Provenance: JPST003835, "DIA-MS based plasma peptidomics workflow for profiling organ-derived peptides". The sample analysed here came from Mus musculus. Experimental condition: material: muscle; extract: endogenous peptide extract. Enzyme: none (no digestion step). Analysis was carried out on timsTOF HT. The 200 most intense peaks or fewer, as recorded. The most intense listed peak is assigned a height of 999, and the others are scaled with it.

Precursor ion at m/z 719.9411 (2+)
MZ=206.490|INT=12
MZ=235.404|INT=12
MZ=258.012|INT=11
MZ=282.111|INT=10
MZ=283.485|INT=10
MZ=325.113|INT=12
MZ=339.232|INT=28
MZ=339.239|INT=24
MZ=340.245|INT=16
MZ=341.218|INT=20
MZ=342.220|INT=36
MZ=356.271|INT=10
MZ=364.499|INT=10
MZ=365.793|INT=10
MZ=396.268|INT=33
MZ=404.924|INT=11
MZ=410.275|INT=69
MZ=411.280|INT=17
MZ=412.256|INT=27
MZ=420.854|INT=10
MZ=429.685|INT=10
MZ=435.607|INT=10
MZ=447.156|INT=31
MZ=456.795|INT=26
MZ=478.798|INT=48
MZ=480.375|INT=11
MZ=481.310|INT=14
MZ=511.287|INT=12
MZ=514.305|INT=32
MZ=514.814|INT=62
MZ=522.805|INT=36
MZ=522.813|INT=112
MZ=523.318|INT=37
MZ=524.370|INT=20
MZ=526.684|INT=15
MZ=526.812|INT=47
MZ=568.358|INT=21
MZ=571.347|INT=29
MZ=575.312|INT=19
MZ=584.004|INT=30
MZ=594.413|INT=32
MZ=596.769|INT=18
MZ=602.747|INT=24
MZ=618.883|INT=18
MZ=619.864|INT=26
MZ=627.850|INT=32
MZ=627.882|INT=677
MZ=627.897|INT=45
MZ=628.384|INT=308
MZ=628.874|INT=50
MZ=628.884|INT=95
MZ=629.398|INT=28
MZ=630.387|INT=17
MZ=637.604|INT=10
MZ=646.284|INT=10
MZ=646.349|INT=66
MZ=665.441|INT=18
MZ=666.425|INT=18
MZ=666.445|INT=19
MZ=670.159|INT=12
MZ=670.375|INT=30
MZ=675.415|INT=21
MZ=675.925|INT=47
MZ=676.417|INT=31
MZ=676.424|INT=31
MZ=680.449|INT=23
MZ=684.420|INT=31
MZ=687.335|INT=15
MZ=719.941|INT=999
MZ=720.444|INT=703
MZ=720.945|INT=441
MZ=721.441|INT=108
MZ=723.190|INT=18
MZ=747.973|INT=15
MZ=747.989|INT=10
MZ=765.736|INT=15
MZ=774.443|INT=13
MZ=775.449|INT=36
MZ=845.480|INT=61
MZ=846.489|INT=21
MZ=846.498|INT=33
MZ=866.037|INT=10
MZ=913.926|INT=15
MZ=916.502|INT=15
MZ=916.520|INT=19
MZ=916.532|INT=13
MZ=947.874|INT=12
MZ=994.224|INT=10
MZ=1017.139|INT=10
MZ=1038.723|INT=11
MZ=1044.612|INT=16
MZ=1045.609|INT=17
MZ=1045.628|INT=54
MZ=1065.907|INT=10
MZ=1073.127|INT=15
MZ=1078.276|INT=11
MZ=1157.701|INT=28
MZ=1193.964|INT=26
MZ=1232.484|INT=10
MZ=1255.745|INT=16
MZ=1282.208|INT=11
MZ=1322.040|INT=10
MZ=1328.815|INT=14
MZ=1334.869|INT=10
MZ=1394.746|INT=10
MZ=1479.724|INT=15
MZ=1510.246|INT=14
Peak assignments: y5 575.312, y6 646.349, y7 774.443, y8 845.480, y9 916.520, y10 1044.612, y10++ 522.813, y11 1157.701, y12++ 627.882, y13++ 684.420, b7 665.441, b12++ 618.883, b13++ 675.415, y10-NH3++ 514.305, parent++ 719.941, internal PIK 339.239, internal PIKA 410.275, internal PIKAA 481.310, internal PIKA 13C 411.280, y10++ 13C 523.318, y12++ 13C 628.384, y12++ 13C2 628.884, parent++ 13C 720.444, parent++ 13C2 720.945, parent++ 13C3 721.441, y8 13C 846.489, y10 13C 1045.609
ID: AIPIKAAKASREIA (confident)
Modifications: none
Chemical formula: C64H115N19O18
Precursor mass error: +0.6 ppm
Matched intensity: 70%
Backbone bonds with an ion: 11 of 13
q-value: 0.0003
Source protein: Nebulin (Neb, A0A571BF58)
Protein positions: 2528-2541
Taxon: Mus musculus
Order not shown by the fragments: S10-E12